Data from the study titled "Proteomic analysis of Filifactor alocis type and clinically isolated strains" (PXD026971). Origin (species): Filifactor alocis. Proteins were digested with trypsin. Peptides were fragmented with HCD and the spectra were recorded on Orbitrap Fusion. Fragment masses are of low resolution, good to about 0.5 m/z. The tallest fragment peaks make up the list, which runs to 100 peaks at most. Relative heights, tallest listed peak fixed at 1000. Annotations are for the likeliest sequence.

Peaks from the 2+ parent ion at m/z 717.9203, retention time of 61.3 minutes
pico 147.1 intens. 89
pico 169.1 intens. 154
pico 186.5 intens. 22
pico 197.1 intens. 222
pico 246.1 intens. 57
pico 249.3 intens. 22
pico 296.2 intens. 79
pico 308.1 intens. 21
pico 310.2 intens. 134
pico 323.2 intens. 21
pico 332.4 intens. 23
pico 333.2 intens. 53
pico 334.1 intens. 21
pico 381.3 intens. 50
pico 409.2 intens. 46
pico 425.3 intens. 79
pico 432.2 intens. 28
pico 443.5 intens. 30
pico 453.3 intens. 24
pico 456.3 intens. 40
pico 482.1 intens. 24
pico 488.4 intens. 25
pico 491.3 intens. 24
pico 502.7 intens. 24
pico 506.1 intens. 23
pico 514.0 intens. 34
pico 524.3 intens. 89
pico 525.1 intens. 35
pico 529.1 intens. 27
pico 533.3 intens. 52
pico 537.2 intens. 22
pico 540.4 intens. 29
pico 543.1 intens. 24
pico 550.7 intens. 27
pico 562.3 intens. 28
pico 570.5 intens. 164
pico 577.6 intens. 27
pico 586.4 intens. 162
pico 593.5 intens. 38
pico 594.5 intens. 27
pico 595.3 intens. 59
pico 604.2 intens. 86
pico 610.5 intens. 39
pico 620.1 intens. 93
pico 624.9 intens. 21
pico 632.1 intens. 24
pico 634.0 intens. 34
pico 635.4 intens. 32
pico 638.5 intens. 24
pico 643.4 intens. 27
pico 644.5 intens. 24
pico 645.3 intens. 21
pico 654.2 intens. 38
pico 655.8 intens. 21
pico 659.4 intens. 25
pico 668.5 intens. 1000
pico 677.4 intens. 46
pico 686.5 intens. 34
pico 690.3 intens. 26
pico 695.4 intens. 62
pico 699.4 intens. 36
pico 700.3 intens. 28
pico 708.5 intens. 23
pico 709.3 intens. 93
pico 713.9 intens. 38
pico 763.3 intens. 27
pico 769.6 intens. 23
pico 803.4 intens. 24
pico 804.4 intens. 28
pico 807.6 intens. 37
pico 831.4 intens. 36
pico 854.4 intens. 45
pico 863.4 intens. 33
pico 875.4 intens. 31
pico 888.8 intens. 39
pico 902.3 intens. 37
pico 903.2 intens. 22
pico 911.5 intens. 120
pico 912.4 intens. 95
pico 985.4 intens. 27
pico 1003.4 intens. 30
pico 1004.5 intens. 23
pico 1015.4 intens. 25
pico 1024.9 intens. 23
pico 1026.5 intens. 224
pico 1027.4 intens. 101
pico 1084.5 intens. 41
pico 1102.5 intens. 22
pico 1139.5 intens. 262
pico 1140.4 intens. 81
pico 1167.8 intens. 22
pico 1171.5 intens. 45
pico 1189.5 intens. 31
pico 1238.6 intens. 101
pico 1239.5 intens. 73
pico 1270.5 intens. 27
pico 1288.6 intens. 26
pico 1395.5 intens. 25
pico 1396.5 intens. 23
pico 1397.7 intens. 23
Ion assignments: 147.1 -> y1 +K, 246.1 -> y2 +V, 333.2 -> y3 +S, 432.2 -> y4 +V, 533.3 -> y5 +T, 604.2 -> y6 +A, 854.4 -> y8 +HL, 911.5 -> y9 +G, 1026.5 -> y10 +D, 1139.5 -> y11 +L, 570.5 -> y11++, 1238.6 -> y12 +V, 620.1 -> y12++, 668.5 -> y13++ +P, 197.1 -> b2 +VP, 296.2 -> b3 +V, 409.2 -> b4 +L, 524.3 -> b5 +D, 831.4 -> b8 +GHL, 1102.5 -> b11 +ATV, 1189.5 -> b12 +S, 699.4 -> y7-H2O, 1084.5 -> b11-H2O, 1171.5 -> b12-H2O, 169.1 -> a2, 381.3 -> a4, 690.3 -> a7, 803.4 -> a8, 586.4 -> y6-H2O or b12-H2O++, 525.1 -> b5 M+1, 1027.4 -> y10 M+1, 1140.4 -> y11 M+1, 1239.5 -> y12 M+1
Assignment: VPVLDGHLATVSVK 99%
Modified residues: none
Intensity explained: 63%
Bond coverage: 12 of 13
Organism: Filifactor alocis
Measured neutral mass: 1433.826 Da